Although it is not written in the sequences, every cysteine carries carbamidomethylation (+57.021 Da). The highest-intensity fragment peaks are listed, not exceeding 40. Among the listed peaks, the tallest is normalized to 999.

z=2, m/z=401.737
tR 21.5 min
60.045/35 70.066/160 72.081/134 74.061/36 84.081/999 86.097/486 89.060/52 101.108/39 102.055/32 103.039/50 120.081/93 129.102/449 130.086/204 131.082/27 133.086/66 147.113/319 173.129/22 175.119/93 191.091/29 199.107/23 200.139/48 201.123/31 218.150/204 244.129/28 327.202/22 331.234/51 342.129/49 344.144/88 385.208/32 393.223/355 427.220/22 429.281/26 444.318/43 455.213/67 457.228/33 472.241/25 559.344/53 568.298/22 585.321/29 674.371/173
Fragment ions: 84.081 = immonium K-NH3 | 86.097 = immonium L/I | 129.102 = y(1)-H2O | 393.223 = precursor-NH3^2 | 147.113 = y(1) | 130.086 = y(1)-NH3 | 218.150 = y(2) | 72.081 = immonium V | 344.144 = b(3) | 200.139 = y(2)-H2O | 101.108 = immonium K | 457.228 = b(4) | 102.055 = immonium E | 201.123 = y(2)-NH3 | 585.321 = b(5) | 568.298 = b(5)-NH3
Proposed peptide: DEVLKAK
Certainty: 0.60
Also possible: none found
Measured neutral mass: 801.459 Da

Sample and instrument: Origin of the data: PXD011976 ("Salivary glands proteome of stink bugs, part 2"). Species of origin: Nezara viridula. Sample conditions: material: salivary glands; sex and stage: mature female; extract: soluble protein extract, trypsin digest. The enzyme used for digestion was trypsin. Note that the instrument was Q Exactive Plus.